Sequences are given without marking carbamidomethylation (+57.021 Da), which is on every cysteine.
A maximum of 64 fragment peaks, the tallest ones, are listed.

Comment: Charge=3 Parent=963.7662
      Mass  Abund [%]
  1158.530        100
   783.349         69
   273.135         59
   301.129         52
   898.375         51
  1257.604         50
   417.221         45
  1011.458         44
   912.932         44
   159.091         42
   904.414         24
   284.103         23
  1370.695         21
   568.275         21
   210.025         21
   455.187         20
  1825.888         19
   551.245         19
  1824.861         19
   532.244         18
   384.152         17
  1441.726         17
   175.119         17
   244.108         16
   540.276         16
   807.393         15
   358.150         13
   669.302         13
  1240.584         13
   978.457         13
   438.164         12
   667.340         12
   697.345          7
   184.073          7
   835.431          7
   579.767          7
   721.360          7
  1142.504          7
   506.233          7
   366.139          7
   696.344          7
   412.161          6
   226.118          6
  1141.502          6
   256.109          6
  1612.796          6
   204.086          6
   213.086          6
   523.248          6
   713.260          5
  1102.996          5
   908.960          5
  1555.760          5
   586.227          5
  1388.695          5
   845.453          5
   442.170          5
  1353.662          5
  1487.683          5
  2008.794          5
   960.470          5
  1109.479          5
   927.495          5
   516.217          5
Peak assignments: {"159.091": "immonium W", "175.119": "y1", "213.086": "internal-PD", "244.108": "internal-WG", "273.135": "a2", "284.103": "b2-NH3", "301.129": "b2", "358.150": "b3", "384.152": "internal-PDGN", "417.221": "y3", "455.187": "internal-PDGNA", "506.233": "y8++", "532.244": "y4", "568.275": "internal-PDGNAL", "579.767": "y9++", "669.302": "y5", "713.260": "b6-NH3", "721.360": "y12++", "783.349": "y6", "898.375": "y7", "904.414": "y16-NH3++", "912.932": "y16++", "978.457": "y17++", "1011.458": "y8", "1141.502": "y9-NH3", "1142.504": "y9-NH3 isotope", "1158.530": "y9", "1257.604": "y10", "1353.662": "y11-NH3", "1441.726": "y12", "1555.760": "y13", "1824.861": "y16"}
Ranking: {"NWGEGWGFMPDGNALVFIDNHDNQR": 0.99}
Elemental formula: C128H177N37O39S; Explained intensity: 75%; Cleavages seen: 15 of 24; Precursor neutral mass: 2888.277 Da; Order not shown by the fragments: N1-W2, E4-F8, P10-G12, A14-L15, N23-Q24

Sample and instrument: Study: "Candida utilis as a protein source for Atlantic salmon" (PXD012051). Taxon: Salmo salar. Sample details: material: blood plasma. The proteins were cleaved with trypsin. Recorded on Q Exactive.